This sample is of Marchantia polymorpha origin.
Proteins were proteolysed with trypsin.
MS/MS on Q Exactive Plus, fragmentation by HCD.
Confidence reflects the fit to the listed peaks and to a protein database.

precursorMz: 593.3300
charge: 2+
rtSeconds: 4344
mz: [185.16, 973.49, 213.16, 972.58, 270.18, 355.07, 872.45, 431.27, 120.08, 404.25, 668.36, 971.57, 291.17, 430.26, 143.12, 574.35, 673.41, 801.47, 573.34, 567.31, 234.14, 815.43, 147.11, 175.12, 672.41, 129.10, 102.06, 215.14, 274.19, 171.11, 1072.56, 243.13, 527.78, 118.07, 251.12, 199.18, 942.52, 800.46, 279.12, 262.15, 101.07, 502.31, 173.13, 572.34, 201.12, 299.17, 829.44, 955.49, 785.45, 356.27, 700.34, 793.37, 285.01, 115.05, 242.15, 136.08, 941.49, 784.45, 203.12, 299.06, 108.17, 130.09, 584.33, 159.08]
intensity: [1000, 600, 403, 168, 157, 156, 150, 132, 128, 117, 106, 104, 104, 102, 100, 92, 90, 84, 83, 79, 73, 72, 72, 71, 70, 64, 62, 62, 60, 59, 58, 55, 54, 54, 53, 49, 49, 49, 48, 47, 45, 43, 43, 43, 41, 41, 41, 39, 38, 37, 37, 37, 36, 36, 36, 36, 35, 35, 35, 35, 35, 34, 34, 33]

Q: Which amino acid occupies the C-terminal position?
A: K = lysine.

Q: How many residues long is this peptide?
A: A total of 11 residues.

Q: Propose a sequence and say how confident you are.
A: IVTGFTYLGSK, probability 99%

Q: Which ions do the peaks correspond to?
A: immonium F = 120.08; y1-H2O = 129.10; y1-NH3 = 130.09; immonium Y = 136.08; int. LG-CO = 143.12; y1 = 147.11; int. TG = 159.08; int. LG = 171.11; int. VT-CO = 173.13; a2 = 185.16; int. VT = 201.12; b2 = 213.16; y2 = 234.14; y3 = 291.17; y4 = 404.25; y10-H2O^2 = 527.78; y5 = 567.31; parent-H2O^2 = 584.33; y6 = 668.36; y7 = 815.43; y8 = 872.45; y9-H2O = 955.49; y9 = 973.49; y10 = 1072.56

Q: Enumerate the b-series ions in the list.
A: b2.

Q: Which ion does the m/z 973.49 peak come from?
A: The signal at m/z 973.49 corresponds to y9, namely the last 9 residues (TGFTYLGSK), charge 1+.

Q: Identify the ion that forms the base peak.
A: The peak at m/z 185.16 is the ion a2, which here means the first 2 residues (IV), charge 1+, minus CO.

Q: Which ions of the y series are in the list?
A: y1, y2, y3, y4, y5, y6, y7, y8, y9 and y10.